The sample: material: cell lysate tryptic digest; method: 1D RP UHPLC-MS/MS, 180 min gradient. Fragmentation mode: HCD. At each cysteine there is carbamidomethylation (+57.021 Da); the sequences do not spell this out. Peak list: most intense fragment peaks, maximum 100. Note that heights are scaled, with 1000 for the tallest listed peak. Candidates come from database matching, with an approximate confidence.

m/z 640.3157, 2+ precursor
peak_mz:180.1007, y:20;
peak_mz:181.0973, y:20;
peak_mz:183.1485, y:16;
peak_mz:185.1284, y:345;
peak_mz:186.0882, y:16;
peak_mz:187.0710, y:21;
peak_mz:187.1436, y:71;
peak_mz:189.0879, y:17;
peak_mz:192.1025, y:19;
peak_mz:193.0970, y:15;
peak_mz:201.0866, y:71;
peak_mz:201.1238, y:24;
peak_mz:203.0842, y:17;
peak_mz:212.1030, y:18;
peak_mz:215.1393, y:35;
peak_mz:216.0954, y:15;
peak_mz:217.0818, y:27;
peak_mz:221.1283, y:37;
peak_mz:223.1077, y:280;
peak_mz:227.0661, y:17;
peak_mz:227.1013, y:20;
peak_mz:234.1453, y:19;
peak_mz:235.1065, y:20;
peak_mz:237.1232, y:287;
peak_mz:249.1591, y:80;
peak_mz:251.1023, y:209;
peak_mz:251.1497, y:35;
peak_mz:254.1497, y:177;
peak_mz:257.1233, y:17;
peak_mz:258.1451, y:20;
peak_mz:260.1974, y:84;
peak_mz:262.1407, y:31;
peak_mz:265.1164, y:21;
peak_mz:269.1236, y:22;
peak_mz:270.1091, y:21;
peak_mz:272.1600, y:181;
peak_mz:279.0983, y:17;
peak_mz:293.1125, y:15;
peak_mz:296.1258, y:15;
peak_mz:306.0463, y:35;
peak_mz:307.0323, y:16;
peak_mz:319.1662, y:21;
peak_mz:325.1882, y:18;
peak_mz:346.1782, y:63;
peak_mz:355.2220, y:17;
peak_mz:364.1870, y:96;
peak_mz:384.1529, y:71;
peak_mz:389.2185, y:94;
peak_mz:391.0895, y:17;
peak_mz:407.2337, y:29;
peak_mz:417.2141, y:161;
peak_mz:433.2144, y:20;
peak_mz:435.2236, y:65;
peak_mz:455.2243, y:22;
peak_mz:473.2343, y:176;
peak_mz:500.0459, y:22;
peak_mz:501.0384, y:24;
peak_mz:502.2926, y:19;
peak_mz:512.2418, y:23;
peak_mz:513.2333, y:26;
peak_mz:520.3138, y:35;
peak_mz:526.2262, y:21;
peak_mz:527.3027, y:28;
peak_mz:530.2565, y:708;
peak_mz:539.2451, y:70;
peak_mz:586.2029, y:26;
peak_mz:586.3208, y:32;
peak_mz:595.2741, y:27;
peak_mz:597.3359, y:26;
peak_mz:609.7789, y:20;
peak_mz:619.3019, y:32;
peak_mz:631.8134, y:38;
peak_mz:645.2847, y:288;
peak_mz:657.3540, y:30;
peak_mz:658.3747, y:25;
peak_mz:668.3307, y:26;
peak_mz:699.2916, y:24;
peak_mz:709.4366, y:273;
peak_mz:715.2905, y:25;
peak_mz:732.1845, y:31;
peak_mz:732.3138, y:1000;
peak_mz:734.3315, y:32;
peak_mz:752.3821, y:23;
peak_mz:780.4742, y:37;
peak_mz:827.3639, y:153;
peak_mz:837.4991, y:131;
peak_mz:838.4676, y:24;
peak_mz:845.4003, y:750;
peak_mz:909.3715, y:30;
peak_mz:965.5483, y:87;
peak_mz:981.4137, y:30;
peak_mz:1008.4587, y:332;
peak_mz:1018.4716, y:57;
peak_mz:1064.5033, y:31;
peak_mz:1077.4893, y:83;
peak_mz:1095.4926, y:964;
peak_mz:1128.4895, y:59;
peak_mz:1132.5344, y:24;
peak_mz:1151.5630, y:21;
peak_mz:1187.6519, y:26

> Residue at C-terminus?
Lysine, i.e. K.

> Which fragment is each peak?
{"y2 +DK": 262.1407, "y4 +PN": 473.2343, "y5 +G": 530.2565, "y6 +D": 645.2847, "y7 +S": 732.3138, "y8 +L": 845.4003, "y9 +Y": 1008.4587, "y10 +S": 1095.4926, "b2 +AL": 185.1284, "b3 +S": 272.1600, "b4 +Y": 435.2236, "y4-H2O": 455.2243, "y5-H2O": 512.2418, "y5-NH3": 513.2333, "y7-NH3": 715.2905, "y10-H2O": 1077.4893, "y10-H2O++": 539.2451, "b3-H2O": 254.1497, "b4-H2O": 417.2141, "LS internal": 201.1238, "PN internal": 212.1030, "SY-CO internal": 223.1077, "SY internal": 251.1023, "GPN internal": 269.1236, "DGP internal": 270.1091, "LSY-H2O internal": 346.1782, "LSY internal": 364.1870, "DGPN internal": 384.1529}

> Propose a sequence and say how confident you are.
ALSYLSDGPNDK
Conf.: 0.99
Also possible: -